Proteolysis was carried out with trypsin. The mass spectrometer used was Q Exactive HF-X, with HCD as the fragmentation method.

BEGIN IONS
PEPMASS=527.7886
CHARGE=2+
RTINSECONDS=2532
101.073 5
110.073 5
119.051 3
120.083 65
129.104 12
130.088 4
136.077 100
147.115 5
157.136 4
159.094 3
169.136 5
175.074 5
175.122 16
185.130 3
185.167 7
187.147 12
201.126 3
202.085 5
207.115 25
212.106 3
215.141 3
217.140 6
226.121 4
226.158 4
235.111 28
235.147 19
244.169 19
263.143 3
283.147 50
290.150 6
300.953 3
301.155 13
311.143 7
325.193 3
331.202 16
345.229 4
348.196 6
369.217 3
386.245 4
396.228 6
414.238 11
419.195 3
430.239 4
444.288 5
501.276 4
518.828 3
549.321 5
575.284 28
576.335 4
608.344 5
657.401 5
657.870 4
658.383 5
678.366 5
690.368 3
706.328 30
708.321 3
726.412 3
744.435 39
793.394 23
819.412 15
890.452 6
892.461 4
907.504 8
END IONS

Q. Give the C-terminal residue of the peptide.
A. The residue is lysine (K).

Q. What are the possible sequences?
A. FYSNVLSPK [99%]

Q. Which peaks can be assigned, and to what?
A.
ion	m/z
imm. F	120.083
y1-H2O	129.104
y1-NH3	130.088
imm. Y	136.077
y1	147.115
int. LS	201.126
int. SN	202.085
y2-H2O	226.158
y2	244.169
a2	283.147
int. SNV	301.155
b2	311.143
y3	331.202
int. SNVL	414.238
y4	444.288
y6	657.401
y7	744.435
b7-H2O	793.394
b8-H2O	890.452
y8	907.504

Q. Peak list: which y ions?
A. y1, y2, y3, y4, y6, y7 and y8.